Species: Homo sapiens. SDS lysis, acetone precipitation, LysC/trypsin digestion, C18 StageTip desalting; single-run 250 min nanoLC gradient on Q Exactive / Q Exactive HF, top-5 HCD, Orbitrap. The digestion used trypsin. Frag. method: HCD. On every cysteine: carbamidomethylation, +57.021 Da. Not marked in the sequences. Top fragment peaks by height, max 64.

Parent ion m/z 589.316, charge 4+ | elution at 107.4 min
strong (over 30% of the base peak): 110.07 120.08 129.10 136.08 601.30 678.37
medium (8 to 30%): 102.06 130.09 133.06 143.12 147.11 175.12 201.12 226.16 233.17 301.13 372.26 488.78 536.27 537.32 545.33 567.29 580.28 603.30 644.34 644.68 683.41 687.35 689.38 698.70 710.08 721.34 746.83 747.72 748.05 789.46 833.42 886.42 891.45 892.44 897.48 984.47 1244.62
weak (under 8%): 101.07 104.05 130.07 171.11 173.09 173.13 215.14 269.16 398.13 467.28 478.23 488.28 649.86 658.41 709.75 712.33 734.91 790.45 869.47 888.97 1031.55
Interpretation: LFYHGPGNLGIRPDQTSEPKK
How sure: confident
Molecular formula: C106H164N30O31; Calculated mass: 2353.2179 Da; Intensity explained: 43%; Protein match: NADH-cytochrome b5 reductase 2 (CYB5R2, Q6BCY4); Neutral mass: 2353.235 Da
Labelled peaks: y1 +K at 147.11 | y3 +PK at 372.26 | y6 +TSE at 689.38 | y11++ at 649.86 | y12++ +G at 678.37 | y13++ +L at 734.91 | y17++ at 897.48 | y18+++ +H at 644.34 | y19+++ +Y at 698.70 | y20+++ +F at 747.72 | b8 at 886.42 | b15++ at 833.42 | y1-H2O at 129.10 | y1-NH3 at 130.09 | y17-NH3++ at 888.97 | a2 at 233.17 | imm(Q) at 101.07 | imm(E) at 102.06 | imm(H) at 110.07 | imm(F) at 120.08 | imm(Y) at 136.08 | y18+++ iso1 at 644.68